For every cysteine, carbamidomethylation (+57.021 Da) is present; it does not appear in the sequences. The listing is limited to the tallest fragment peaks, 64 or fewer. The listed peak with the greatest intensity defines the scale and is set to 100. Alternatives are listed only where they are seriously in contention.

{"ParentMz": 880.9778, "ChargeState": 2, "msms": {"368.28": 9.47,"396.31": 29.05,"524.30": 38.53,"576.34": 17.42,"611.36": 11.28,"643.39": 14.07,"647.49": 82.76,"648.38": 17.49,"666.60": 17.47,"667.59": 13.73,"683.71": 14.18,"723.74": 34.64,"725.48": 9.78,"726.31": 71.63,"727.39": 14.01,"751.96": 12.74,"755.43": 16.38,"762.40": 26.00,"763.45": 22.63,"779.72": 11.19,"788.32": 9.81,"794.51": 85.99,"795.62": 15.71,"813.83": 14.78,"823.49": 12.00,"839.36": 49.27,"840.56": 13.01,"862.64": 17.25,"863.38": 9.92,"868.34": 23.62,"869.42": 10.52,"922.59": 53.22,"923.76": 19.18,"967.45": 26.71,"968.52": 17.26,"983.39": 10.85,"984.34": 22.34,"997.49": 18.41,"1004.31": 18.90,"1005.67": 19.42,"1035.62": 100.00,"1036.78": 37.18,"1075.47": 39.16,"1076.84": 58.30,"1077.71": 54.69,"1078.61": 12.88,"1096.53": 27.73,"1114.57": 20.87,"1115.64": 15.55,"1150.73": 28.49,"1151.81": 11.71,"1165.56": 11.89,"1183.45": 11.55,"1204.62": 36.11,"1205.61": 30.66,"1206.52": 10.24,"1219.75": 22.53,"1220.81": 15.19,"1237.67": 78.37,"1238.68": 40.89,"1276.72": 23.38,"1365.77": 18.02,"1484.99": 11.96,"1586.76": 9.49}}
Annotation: 647.49: y5, 794.51: y6, 922.59: y7, 1035.62: y8, 1150.73: y9, 1237.67: y10, 1365.77: y11, 683.71: y11^2, 751.96: y12^2, 396.31: b3, 524.30: b4, 611.36: b5, 726.31: b6, 839.36: b7, 967.45: b8, 1114.57: b9, 1586.76: b13, 1219.75: y10-H2O, 1096.53: b9-H2O, 368.28: a3, 648.38: y5 isotope, 727.39: b6 isotope, 795.62: y6 isotope, 840.56: b7 isotope, 923.76: y7 isotope, 968.52: b8 isotope, 1036.78: y8 isotope, 1115.64: b9 isotope, 1151.81: y9 isotope, 1220.81: y10-H2O isotope, 1238.68: y10 isotope
Putative peptide: [-17.0265]-QFHKSDIKFPLVYR, probability 0.99
Formula: C85H125N21O20
Calculated monoisotopic mass: 1759.9410 Da
Matched intensity: 60%
Bonds covered: 9 of 13
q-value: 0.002
Taxon: Oryza sativa
Precursor neutral mass: 1759.941 Da

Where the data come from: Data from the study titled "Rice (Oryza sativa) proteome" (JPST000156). Taxon: Oryza sativa. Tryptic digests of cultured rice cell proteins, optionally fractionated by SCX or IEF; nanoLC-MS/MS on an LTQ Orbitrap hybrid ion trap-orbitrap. Recorded for this sample: material: undifferentiated cultured cells; extract: tryptic digest. Digestion was done with trypsin. The spectra were recorded on LTQ Orbitrap. MS2 resolution: low (0.5 m/z tolerance).